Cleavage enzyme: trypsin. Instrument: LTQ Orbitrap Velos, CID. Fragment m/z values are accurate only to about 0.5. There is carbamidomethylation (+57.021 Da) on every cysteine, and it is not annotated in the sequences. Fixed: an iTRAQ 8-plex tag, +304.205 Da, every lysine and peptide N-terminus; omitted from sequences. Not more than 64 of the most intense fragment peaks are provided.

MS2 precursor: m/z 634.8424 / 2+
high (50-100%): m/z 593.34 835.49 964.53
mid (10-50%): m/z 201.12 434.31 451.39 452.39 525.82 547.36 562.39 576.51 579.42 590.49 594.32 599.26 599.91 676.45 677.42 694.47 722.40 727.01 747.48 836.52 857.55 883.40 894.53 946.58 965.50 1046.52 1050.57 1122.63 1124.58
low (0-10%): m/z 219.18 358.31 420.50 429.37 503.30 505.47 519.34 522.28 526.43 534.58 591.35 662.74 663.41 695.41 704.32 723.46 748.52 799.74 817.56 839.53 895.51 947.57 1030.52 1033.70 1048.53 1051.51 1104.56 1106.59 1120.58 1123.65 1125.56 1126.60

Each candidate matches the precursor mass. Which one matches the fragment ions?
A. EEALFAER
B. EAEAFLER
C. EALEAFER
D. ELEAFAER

ELEAFAER, labeled D. Ion matches (b and y): 6 for A, 4 for B, 7 for C and 10 for D.

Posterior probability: 99%
Peak labels: 522.28 = y4; 593.34 = y5; 722.40 = y6; 835.49 = y7; 434.31 = b1; 547.36 = b2; 676.45 = b3; 747.48 = b4; 894.53 = b5; 358.31 = y3-NH3; 704.32 = y6-H2O; 817.56 = y7-H2O; 519.34 = a2; 594.32 = y5 iso1; 677.42 = b3 iso1; 723.46 = y6 iso1; 748.52 = b4 iso1; 836.52 = y7 iso1; 895.51 = b5 iso1